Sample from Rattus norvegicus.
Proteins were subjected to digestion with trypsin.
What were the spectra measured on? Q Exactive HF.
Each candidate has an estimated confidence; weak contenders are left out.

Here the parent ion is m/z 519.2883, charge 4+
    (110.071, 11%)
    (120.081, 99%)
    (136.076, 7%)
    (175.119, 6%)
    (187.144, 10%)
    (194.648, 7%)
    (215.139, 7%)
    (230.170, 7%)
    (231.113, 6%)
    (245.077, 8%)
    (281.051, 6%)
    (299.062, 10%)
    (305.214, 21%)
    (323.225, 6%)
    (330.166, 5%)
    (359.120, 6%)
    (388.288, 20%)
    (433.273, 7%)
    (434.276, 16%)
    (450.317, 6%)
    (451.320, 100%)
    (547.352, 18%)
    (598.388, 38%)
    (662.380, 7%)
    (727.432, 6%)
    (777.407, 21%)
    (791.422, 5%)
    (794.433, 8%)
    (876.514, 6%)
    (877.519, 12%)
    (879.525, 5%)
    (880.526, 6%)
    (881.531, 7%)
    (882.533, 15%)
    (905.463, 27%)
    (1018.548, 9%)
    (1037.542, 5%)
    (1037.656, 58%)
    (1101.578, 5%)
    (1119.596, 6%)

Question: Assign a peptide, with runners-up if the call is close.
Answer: NK[TMTpro]DDQITLDEFK[TMTpro] (prob. 0.99)

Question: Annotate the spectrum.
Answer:
120.081 → imm. F
187.144 → int(IT-28)
215.139 → int(IT)
245.077 → int(DE)
305.214 → intact tag
330.166 → int(TLD)
359.120 → int(DDQ)
451.320 → y1
547.352 → b2
598.388 → y2
662.380 → b3
727.432 → y3
777.407 → b4
791.422 → int(K[TMTpro]DDQ)
905.463 → b5
1018.548 → b6
1101.578 → b7-18
1119.596 → b7

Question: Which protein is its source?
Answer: Visinin-like protein 1 (Vsnl1, P62762), residues 161 to 172.

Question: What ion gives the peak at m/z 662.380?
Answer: Ion: b3. m/z: 662.380. Corresponds to the first 3 residues (NKD), charge 1+.

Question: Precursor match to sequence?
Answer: That is an error of +0.1 ppm, since the calculated m/z is 519.2883.

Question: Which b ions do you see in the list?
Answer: b2, b3, b4, b5, b6 and b7.